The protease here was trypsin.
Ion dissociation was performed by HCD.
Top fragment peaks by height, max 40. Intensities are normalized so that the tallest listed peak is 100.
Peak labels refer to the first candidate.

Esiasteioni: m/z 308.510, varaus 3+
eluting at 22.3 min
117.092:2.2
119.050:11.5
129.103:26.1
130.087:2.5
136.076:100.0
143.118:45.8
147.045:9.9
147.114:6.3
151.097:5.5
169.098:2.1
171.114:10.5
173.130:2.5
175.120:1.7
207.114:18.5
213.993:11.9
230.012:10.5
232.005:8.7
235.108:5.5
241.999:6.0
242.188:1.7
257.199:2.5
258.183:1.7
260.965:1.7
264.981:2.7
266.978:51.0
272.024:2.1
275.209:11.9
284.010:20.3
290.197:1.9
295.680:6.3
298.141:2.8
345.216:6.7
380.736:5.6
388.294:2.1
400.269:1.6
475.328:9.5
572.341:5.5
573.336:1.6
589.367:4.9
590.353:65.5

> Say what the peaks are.
147.114  y1
275.209  y2
388.294  y3
475.328  y4
590.353  y5
295.680  y5^2
345.216  y6^2
380.736  y7^2
235.108  b2
129.103  y1-H2O
130.087  y1-NH3
257.199  y2-H2O
258.183  y2-NH3
572.341  y5-H2O
207.114  a2
143.118  internal-AV-CO
171.114  internal-AV
242.188  internal-IK
136.076  imm. Y

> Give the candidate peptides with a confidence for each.
YAVN(+0.98)SIKK 0.90

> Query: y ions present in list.
y1, y2, y3, y4, y5, y6 and y7.

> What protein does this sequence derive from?
Hepatocyte growth factor-regulated tyrosine kinase substrate (HGS, O14964), residues 44 to 51.